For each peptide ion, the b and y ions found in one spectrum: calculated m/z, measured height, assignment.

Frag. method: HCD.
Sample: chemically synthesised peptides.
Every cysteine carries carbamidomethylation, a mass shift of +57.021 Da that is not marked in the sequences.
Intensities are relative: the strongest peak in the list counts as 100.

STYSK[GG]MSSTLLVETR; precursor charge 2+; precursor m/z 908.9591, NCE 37
175.119,"17.0" "y1"
189.087,"8.0" "b2"
276.167,"39.0" "y2"
405.209,"16.0" "y3"
439.182,"4.0" "b4"
504.278,"19.0" "y4"
617.362,"14.0" "y5"
657.324,"4.0" "b11²⁺"
730.446,"11.0" "y6"
831.493,"17.0" "y7"
918.525,"34.0" "y8"
1005.557,"92.0" "y9"
1136.598,"100.0" "y10"
1378.736,"15.0" "y11"
1465.768,"19.0" "y12"

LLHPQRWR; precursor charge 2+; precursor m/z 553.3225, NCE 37
175.119,"78.3" "y1"
361.198,"15.9" "y2"
364.234,"79.7" "b3"
371.709,"29.0" "y5²⁺"
440.238,"82.6" "y6²⁺"
496.780,"21.7" "y7²⁺"
742.411,"100.0" "y5"
879.470,"14.5" "y6"

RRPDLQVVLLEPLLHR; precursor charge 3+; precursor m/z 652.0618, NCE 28
263.148,"100.0" "b4²⁺"
433.254,"25.0" "b7²⁺"
482.788,"50.0" "b8²⁺"
539.330,"50.0" "b9²⁺"
595.872,"50.0" "b10²⁺"
635.399,"75.0" "y5"
660.393,"100.0" "b11²⁺"